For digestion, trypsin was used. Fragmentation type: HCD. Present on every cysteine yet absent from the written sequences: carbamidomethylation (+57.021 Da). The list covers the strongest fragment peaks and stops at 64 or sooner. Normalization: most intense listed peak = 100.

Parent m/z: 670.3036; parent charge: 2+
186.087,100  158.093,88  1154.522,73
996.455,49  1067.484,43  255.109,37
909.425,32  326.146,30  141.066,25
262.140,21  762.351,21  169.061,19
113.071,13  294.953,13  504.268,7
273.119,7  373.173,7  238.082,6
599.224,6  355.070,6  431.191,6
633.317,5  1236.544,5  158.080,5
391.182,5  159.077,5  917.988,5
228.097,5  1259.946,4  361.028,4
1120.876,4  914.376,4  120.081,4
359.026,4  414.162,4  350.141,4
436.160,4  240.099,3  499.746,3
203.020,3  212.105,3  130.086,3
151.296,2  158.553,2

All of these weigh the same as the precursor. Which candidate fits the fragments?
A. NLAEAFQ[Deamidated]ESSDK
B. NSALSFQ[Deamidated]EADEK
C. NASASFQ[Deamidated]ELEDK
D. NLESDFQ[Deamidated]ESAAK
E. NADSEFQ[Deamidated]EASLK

C, which is NASASFQ[Deamidated]ELEDK. Compare the matched b and y ions: 1 for A, 3 for B, 12 for C, 0 for D and 2 for E.

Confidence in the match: 99%
Annotation: b2 at 186.087; a2 at 158.093; y10 at 1154.522; y8 at 996.455; y9 at 1067.484; b3-H2O at 255.109; y7 at 909.425; b4-H2O at 326.146; AS-H2O internal at 141.066; y2 at 262.140; y6 at 762.351; b2-NH3 at 169.061; y4 at 504.268; b3 at 273.119; y3-H2O at 373.173; b5 at 431.191; y5 at 633.317; y3 at 391.182; AS internal at 159.077; immonium F at 120.081; b5-NH3 at 414.162; y1-NH3 at 130.086